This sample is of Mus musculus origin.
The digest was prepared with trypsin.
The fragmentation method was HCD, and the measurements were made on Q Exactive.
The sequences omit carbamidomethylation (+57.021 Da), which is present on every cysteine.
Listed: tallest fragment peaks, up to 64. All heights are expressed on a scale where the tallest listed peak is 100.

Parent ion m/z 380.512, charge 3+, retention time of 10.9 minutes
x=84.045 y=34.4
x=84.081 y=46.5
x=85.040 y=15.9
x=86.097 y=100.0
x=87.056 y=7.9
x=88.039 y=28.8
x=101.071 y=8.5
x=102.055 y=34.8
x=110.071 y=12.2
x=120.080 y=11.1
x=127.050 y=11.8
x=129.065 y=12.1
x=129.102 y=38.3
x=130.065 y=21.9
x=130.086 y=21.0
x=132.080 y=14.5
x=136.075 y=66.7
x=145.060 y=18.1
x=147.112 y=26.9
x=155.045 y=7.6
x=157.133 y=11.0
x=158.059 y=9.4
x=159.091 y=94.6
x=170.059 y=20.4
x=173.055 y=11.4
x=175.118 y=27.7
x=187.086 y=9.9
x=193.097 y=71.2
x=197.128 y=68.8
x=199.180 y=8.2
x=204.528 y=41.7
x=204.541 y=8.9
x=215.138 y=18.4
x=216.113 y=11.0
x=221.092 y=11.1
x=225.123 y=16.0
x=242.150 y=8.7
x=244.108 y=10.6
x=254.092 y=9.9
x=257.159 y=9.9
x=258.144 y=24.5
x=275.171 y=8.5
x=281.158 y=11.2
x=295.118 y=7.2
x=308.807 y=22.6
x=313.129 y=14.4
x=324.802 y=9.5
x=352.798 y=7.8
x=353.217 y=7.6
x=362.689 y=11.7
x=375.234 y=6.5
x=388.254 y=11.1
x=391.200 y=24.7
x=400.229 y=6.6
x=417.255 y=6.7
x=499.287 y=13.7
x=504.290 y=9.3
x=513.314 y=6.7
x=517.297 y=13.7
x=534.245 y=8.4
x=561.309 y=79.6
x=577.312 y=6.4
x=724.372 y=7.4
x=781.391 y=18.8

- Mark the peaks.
  175.118 → y1
417.255 → y3
504.290 → y4
561.309 → y5
281.158 → y5²⁺
724.372 → y6
362.689 → y6²⁺
781.391 → y7
391.200 → y7²⁺
173.055 → b2
400.229 → y3-NH3
155.045 → b2-H2O
88.039 → a1
145.060 → a2
84.081 → immonium K-NH3
87.056 → immonium N
136.075 → immonium Y
159.091 → immonium W

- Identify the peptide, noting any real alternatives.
  DGWGYGSNKR - 99%